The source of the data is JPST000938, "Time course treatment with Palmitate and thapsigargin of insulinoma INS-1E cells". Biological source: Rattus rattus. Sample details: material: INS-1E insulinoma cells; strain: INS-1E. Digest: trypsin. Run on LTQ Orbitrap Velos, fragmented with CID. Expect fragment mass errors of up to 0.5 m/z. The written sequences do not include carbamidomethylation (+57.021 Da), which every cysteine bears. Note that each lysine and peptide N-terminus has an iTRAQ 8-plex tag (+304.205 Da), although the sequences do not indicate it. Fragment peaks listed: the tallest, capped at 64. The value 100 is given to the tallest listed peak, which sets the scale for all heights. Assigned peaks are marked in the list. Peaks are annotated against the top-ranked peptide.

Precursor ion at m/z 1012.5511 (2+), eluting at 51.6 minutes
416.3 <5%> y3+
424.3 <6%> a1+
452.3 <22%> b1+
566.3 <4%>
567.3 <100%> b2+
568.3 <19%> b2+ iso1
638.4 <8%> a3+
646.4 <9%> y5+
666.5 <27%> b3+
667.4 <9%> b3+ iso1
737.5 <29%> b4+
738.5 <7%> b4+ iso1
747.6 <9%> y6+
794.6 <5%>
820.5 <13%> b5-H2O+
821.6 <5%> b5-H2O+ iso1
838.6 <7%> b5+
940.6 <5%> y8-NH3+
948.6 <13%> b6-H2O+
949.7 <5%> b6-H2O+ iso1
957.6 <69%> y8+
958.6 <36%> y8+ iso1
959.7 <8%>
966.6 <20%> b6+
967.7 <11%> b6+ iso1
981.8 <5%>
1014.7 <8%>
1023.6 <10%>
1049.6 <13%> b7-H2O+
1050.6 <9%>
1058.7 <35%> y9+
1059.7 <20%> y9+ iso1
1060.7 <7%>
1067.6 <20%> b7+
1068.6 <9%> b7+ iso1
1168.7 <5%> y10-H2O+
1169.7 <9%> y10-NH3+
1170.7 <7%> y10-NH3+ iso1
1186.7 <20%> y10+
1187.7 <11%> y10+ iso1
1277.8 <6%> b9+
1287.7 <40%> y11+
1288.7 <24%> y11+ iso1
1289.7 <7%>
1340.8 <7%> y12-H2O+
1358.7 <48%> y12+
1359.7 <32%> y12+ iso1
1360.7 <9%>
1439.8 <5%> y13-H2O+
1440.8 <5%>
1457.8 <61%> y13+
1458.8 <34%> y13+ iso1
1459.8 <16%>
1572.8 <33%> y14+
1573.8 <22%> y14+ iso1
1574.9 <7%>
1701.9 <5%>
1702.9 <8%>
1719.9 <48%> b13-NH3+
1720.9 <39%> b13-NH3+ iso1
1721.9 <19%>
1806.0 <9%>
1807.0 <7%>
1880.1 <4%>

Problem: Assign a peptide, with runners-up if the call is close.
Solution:
  FDVATQTPLTTEQLR (prob. 0.99)